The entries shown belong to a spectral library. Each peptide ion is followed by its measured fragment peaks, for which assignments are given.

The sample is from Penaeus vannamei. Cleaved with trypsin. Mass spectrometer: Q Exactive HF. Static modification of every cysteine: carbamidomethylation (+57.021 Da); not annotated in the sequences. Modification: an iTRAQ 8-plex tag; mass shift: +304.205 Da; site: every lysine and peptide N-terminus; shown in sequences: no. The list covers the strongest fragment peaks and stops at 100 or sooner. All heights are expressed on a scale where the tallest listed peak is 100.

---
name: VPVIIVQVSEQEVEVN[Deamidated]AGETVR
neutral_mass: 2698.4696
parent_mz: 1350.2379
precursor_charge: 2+
m_z: [136.076, 141.093, 143.101, 143.111, 145.100, 145.110, 147.110, 161.110, 163.111, 169.133, 175.119, 197.128, 201.182, 203.184, 204.086, 205.190, 219.192, 221.194, 253.079, 304.228, 305.209, 310.212, 375.234, 376.283, 382.214, 395.302, 403.276, 404.278, 423.296, 451.313, 495.300, 501.331, 522.363, 561.299, 572.404, 600.400, 632.336, 650.423, 701.362, 713.483, 729.354, 730.339, 747.362, 749.499, 791.452, 826.569, 846.431, 925.638, 975.471, 1053.694, 1074.542, 1152.754, 1203.590, 1331.650, 1460.693, 1547.721, 1646.781, 1757.819, 1774.854, 1873.920, 1875.888, 1986.997, 2296.189]
RelativeIntensity: [1.6, 1.4, 9.4, 2.4, 15.5, 3.3, 1.1, 1.4, 3.4, 2.4, 3.9, 5.9, 4.1, 1.6, 1.2, 1.0, 3.2, 1.0, 2.6, 6.4, 17.0, 8.4, 3.0, 16.4, 2.0, 1.4, 6.1, 100.0, 5.2, 1.3, 1.8, 1.4, 2.4, 2.5, 1.5, 6.8, 43.2, 2.9, 1.0, 6.0, 1.2, 1.6, 11.4, 1.7, 1.6, 4.3, 3.7, 2.6, 2.2, 2.0, 2.0, 1.2, 1.3, 1.6, 1.0, 4.1, 2.0, 1.1, 1.9, 2.4, 1.1, 1.7, 7.3]
ann: [null, null, null, null, null, null, null, null, null, "internal PV-CO", "y1", "internal PV", null, null, null, null, null, null, null, null, null, "internal PVI", "y3", "a1", null, null, null, "b1", "internal PVII", null, null, "b2", "internal PVIIV", "y5", "a3", "b3", "y6", "internal PVIIVQ", null, "b4", "y7-H2O", "y7-NH3", "y7", null, null, "b5", "y8", "b6", "y9", "b7", "y10", "b8", "y11", "y12", "y13", "y14", "y15", "y16-NH3", "y16", "y17", null, "y18", "y21"]
P(correct): 0.99

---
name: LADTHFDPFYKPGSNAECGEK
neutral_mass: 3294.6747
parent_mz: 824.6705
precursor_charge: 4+
m_z: [110.071, 136.076, 139.086, 141.093, 143.099, 145.099, 147.110, 149.116, 157.097, 159.103, 163.110, 175.119, 201.182, 203.183, 205.190, 217.133, 219.192, 221.194, 223.200, 239.114, 245.128, 253.079, 272.172, 305.206, 323.217, 368.228, 388.280, 399.720, 400.161, 407.737, 412.728, 418.290, 420.237, 421.733, 451.313, 461.298, 468.272, 489.327, 495.270, 501.208, 552.282, 552.782, 556.239, 562.340, 567.342, 575.314, 580.357, 601.311, 604.354, 637.378, 648.682, 661.358, 674.839, 676.818, 677.309, 687.393, 705.402, 742.377, 756.375, 756.875, 771.420, 785.491, 797.411, 800.358, 803.431, 804.396, 814.932, 815.421, 815.916, 816.441, 820.671, 840.487, 842.469, 865.399, 892.964, 926.457, 955.513, 957.534, 972.526, 974.501, 997.487, 1048.459, 1080.533, 1096.562, 1104.556, 1117.570, 1154.078, 1154.561, 1179.602, 1180.598, 1229.654, 1230.646, 1342.684, 1343.669, 1345.676, 1352.632, 1354.616, 1431.708, 1505.793, 1507.779]
RelativeIntensity: [70.5, 9.5, 11.4, 32.4, 10.0, 12.8, 28.2, 9.6, 5.7, 12.4, 6.7, 19.7, 22.2, 44.9, 14.4, 5.8, 20.4, 41.6, 15.0, 11.9, 5.1, 5.7, 7.4, 27.5, 8.0, 5.1, 5.3, 8.0, 5.3, 27.2, 8.6, 33.9, 22.9, 43.7, 34.1, 5.2, 12.8, 10.3, 9.0, 14.5, 6.4, 100.0, 4.3, 4.1, 5.4, 6.8, 8.0, 4.4, 59.9, 18.6, 9.1, 6.9, 9.5, 14.7, 6.6, 12.1, 33.3, 5.8, 4.1, 4.3, 4.8, 14.5, 20.6, 5.7, 6.6, 5.3, 4.3, 5.7, 6.5, 11.9, 4.4, 19.4, 10.8, 11.8, 9.0, 7.6, 6.3, 4.7, 9.4, 8.5, 5.8, 5.3, 6.7, 32.1, 19.0, 7.1, 4.7, 6.9, 4.6, 5.0, 4.9, 18.9, 11.5, 9.8, 28.2, 32.4, 8.1, 5.0, 5.5, 7.8]
ann: ["imm(H)", "imm(Y)", null, null, null, null, null, null, null, null, null, null, null, null, null, "internal PF-CO", null, null, null, "internal TH", "internal PF", null, null, null, null, null, null, null, "internal HFD", null, "b5-H2O^2", "b1", null, "b5^2", "y1", null, null, "b2", "b6^2", "internal DTHF", null, "b7^2", null, "y2-H2O", null, null, "y2", "b8^2", "b3", "y3", "b11^3", null, "b9^2", "y10^2", null, "b4-H2O", "b4", null, "b10^2", "b10^2+i", null, null, "y4", null, null, null, null, null, null, null, null, "internal PFYK", "b5", null, "y11^2", "y5", null, null, "b11^2", "y12^2", "y6", null, null, "y14^2", "b7", null, "y15^2", null, null, null, null, null, null, null, null, "y10", null, null, null, null]
P(correct): 0.99